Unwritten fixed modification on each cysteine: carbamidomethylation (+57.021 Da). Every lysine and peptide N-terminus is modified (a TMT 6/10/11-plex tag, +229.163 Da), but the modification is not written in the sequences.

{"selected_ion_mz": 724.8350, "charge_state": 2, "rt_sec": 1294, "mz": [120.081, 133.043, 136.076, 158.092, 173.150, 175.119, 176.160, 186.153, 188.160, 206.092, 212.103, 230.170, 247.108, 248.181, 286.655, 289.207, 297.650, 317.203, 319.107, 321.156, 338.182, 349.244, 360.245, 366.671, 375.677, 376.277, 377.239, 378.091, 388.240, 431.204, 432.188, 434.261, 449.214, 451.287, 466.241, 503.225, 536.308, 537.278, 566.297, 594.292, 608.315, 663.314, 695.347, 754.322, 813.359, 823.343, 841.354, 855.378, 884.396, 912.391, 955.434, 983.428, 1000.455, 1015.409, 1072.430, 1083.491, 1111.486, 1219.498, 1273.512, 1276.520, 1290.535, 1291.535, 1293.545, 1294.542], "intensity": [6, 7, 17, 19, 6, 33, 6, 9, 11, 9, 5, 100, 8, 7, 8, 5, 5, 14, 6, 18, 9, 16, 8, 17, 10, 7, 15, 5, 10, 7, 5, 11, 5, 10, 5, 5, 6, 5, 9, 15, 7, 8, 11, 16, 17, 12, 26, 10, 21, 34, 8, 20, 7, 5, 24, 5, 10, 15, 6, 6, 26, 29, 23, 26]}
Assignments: y1 at 175.119, y2 at 338.182, y3 at 466.241, y4 at 537.278, y5 at 608.315, y6 at 695.347, y7 at 855.378, y8 at 1015.409, y9 at 1072.430, b1 at 377.239, b2 at 434.261, b3 at 594.292, b4 at 754.322, b5 at 841.354, b6 at 912.391, b7 at 983.428, b8 at 1111.486, y1-NH3 at 158.092, y2-NH3 at 321.156, y3-NH3 at 449.214, b5-H2O at 823.343, a1 at 349.244, a3 at 566.297, a5 at 813.359, a6 at 884.396, a7 at 955.434, a8 at 1083.491, int. CSA at 319.107, int. GCC at 378.091, imm(F) at 120.081, imm(C(cam)) at 133.043, imm(Y) at 136.076, tag ion at 230.170
Putative peptide: FGCCSAAQYR (99%)
Theoretical neutral mass: 1447.6539 Da | Precursor error: +1.0 ppm | Backbone bonds with an ion: 9 of 9 | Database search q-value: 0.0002 | Species: Rattus norvegicus | Precursor neutral mass: 1447.655 Da | Residues whose order the peaks leave open: none

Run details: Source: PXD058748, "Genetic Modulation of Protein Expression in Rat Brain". Source species: Rattus norvegicus. The protease here was trypsin. How were the spectra acquired? On Orbitrap Fusion, using HCD.